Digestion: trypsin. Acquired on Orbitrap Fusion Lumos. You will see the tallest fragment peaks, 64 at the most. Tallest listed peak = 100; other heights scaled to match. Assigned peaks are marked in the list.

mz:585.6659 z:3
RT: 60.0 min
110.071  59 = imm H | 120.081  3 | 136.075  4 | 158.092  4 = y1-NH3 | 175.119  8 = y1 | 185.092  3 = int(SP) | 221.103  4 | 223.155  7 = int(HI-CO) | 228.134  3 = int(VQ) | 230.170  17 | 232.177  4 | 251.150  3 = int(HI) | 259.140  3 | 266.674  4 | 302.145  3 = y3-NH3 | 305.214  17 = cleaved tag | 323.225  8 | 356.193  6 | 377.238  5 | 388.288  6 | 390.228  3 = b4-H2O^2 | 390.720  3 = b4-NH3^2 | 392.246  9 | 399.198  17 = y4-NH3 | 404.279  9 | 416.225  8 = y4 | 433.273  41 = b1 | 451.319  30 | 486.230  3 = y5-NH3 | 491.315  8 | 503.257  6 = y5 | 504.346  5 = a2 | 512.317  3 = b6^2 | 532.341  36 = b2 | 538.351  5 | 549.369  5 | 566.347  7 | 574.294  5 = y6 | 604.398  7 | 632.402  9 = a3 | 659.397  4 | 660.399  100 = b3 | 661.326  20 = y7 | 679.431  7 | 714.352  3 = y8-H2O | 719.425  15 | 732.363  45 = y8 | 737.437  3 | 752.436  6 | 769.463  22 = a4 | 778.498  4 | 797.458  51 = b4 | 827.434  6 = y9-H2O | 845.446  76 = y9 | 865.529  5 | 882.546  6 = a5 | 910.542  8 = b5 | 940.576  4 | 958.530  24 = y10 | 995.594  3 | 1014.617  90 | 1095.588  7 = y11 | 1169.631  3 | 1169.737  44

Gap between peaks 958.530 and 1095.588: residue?
That is a gap of 137.058, so it matches histidine (H) (residue mass 137.059).

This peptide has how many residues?
Its length is 14 residues.

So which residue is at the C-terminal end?
Arginine, written R.

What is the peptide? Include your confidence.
{"(tmtpro)-QVQHILASASPSGR": "confident"}

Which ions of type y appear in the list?
y1, y4, y5, y6, y7, y8, y9, y10 and y11.